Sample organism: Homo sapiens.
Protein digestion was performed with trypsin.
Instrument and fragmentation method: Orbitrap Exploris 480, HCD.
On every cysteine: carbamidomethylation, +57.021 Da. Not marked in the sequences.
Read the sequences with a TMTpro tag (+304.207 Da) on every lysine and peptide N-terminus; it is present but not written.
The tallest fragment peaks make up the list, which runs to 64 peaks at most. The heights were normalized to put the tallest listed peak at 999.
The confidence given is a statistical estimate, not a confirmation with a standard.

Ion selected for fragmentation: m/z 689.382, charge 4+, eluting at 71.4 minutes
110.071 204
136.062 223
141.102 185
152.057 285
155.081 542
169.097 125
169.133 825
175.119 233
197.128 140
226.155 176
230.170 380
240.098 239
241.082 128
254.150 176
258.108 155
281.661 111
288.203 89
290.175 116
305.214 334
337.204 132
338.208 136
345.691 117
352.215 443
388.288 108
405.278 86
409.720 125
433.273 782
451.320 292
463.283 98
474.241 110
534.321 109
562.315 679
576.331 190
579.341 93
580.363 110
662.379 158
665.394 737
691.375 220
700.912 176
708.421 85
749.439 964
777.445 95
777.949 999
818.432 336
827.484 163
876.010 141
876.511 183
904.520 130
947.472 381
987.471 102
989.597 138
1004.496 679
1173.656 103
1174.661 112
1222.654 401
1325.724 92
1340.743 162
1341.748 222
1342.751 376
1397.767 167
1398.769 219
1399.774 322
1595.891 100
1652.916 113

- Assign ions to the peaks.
  - 451.320: y1 +K
- 580.363: y2 +E
- 708.421: y3 +Q
- 989.597: y6 +PAL
- 665.394: y9²⁺ +PSR
- 700.912: y10²⁺ +A
- 749.439: y11²⁺ +P
- 777.949: y12²⁺ +G
- 827.484: y13²⁺ +V
- 876.010: y14²⁺ +P
- 904.520: y15²⁺ +G
- 433.273: b1 +Q
- 562.315: b2 +E
- 818.432: b4 +QQ
- 947.472: b5 +E
- 1004.496: b6 +G
- 987.471: b6-NH3
- 405.278: a1
- 534.321: a2
- 662.379: a3
- 141.102: internal PA-CO
- 155.081: internal GP
- 169.097: internal PA
- 169.133: internal PV-CO
- 197.128: internal PV
- 240.098: internal EQ-H2O
- 254.150: internal GPV
- 258.108: internal EQ
- 305.214: intact tag
- 876.511: y14²⁺ 13C

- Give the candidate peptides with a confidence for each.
  QEQQEGPVGPAPSRPALQEK
Match confidence: high